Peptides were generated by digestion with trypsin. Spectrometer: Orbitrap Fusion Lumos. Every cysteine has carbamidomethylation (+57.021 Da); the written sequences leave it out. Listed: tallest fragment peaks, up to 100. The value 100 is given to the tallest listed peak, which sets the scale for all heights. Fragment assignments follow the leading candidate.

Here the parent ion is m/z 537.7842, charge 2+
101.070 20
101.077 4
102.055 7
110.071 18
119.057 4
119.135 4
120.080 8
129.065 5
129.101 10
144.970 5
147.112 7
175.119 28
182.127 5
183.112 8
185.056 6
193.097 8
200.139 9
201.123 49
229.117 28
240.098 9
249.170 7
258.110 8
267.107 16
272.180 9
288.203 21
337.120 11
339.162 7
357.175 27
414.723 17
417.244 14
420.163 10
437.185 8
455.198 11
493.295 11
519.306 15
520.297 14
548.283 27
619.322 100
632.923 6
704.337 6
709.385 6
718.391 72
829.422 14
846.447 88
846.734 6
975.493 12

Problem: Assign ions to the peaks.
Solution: 175.119 is y1, 288.203 is y2, 417.244 is y3, 548.283 is y4, 619.322 is y5, 718.391 is y6, 846.447 is y7, 975.493 is y8, 229.117 is b2, 357.175 is b3, 829.422 is y7-NH3, 414.723 is y7-H2O(2+), 339.162 is b3-H2O, 201.123 is a2, 240.098 is EQ-H2O internal, 258.110 is EQ internal, 101.070 is immonium Q, 102.055 is immonium E

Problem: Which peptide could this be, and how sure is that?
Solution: VEQVAMELR
Match probability: 99%

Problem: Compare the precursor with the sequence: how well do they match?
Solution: m/z calculated: 537.7842. Resulting error: -0.1 ppm.

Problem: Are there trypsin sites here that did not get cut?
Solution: No missed cleavages.